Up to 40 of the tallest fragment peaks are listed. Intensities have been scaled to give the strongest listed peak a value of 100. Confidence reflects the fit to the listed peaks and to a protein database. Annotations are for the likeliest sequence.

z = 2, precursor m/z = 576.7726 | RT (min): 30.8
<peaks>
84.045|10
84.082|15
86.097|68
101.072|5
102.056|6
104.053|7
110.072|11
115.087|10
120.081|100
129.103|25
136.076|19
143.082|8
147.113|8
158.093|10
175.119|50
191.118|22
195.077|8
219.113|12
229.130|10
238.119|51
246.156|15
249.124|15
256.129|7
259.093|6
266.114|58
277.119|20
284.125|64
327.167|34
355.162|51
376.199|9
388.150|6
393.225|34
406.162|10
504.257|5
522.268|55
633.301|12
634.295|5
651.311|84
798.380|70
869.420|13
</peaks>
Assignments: 84.045 (a1); 101.072 (immonium Q); 102.056 (immonium E); 115.087 (int. AA-28); 120.081 (immonium F); 143.082 (int. AA); 158.093 (y1-17); 175.119 (y1); 191.118 (int. AF-28); 195.077 (b2-18); 219.113 (int. AF); 229.130 (y2-17); 246.156 (y2); 249.124 (int. FE-28); 256.129 (a3); 259.093 (int. EE); 266.114 (b3-18); 277.119 (int. FE); 284.125 (b3); 327.167 (a4); 355.162 (b4); 376.199 (y3-17); 388.150 (int. FEE-18); 393.225 (y3); 406.162 (int. FEE); 504.257 (y4-18); 522.268 (y4); 633.301 (y5-18); 651.311 (y5); 798.380 (y6); 869.420 (y7)
Top hit: [-17.0265]-QTAAFEEFAR
Confidence: 99%
Share of listed intensity explained: 80%
Bonds covered: 7 of 9
Protein: Putative dCTP deaminase (NITMOv2_3786, A0A0K2GHR9)
Protein positions: 210-219
Protein's organism: Nitrospira moscoviensis
Precursor neutral mass: 1151.531 Da
Residues the ladder does not order: Q1-A3

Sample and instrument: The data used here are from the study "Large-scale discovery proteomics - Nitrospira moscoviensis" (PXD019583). Derived from Nitrospira moscoviensis. Conditions of this sample: strain: M-1; genome: NZ_CP011801.1; material: cells; medium: NOB mineral salts medium with nitrite; setting: membrane bioreactor, steady state; extract: membrane protein fraction (DDM solubilised). Enzyme used for proteolysis: trypsin. Data were collected on Q Exactive.